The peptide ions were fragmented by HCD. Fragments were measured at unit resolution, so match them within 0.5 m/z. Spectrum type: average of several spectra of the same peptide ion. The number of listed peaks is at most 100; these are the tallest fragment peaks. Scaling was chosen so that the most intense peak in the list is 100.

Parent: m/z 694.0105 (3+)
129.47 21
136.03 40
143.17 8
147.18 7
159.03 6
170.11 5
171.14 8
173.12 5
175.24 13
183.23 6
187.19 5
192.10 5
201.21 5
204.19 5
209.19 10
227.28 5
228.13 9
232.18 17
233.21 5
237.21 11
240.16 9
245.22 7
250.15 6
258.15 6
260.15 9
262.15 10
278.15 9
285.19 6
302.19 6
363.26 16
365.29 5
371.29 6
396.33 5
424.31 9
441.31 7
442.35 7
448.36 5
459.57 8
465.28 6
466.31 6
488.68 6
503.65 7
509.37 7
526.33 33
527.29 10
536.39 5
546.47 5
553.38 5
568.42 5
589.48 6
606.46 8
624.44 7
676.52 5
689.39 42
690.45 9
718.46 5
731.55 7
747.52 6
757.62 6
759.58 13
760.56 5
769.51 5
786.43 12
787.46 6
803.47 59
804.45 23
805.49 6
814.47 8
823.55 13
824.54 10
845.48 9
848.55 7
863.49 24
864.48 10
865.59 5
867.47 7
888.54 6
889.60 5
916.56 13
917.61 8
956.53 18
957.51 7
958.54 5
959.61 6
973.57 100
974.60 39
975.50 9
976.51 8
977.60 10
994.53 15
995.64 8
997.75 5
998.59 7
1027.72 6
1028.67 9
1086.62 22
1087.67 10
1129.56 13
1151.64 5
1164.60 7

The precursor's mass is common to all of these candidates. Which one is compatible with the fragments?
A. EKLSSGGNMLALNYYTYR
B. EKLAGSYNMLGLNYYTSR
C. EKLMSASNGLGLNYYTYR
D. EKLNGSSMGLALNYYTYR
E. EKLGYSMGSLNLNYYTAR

B - EKLAGSYNMLGLNYYTSR. Matched b and y ion counts: 6 for A, 19 for B, 8 for C, 8 for D and 8 for E.

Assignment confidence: 99%
Peak identities:
Y immonium	136.03
y1+	175.24
b2-H2O+	240.16
y2-NH3+	245.22
b2+	258.15
y2+	262.15
y3+	363.26
b3+	371.29
b4-H2O+	424.31
b4+	442.35
y4+	526.33
y4+ 13C	527.29
b6-H2O+	568.42
y5+	689.39
y5+ 13C	690.45
y6-NH3+	786.43
y6-NH3+ 13C	787.46
y6+	803.47
y6+ 13C	804.45
b8-H2O+	845.48
b8+	863.49
b8+ 13C	864.48
y7+	916.56
y7+ 13C	917.61
y8-NH3+	956.53
y8-NH3+ 13C	957.51
y8+	973.57
y8+ 13C	974.60
b9+	994.53
b9+ 13C	995.64
y9+	1086.62
y9+ 13C	1087.67
b11+	1164.60